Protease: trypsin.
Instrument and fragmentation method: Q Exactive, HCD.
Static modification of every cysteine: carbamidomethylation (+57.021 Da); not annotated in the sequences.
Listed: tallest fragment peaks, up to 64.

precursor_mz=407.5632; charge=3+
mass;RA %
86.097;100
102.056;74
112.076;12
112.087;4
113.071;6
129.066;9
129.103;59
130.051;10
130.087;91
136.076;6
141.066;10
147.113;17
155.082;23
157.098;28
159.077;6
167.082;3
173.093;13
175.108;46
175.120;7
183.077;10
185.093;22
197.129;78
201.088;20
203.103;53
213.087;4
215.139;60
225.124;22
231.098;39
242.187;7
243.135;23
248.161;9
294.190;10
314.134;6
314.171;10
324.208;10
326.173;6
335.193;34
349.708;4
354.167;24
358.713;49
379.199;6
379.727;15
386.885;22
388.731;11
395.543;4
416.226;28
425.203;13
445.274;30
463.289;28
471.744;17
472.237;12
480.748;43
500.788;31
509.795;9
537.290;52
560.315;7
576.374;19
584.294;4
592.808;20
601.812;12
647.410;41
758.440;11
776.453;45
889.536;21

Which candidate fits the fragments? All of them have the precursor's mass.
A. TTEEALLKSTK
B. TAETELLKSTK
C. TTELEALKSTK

C - TTELEALKSTK. How many b and y ions does each candidate match? 10 for A, 7 for B and 14 for C.

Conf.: confident, 99%
Interpreted peaks: imm(L/I) 86.10, y1-NH3+ 130.09, imm(E) 102.06, int EL-CO 215.14, y1-H2O+ 129.10, b2+ 203.10, a2+ 175.11, y7+ 776.45, y6+ 647.41, int TE 231.10, y3+ 335.19, y9-H2O++ 500.79, y8++ 445.27, y4+ 463.29, int EL 243.14, int EL-H2O 225.12, b2-H2O+ 185.09, y8+ 889.54, int EA 201.09, y5+ 576.37, y1+ 147.11, y7-H2O++ 379.73, int EA-CO 173.09, y7++ 388.73, y7-H2O+ 758.44, y6++ 324.21, int EA-H2O 183.08, int LEA 314.17, y9++ 509.80, y2+ 248.16, int LK 242.19, y10++ 560.32, b3-H2O+ 314.13, int TE-H2O 213.09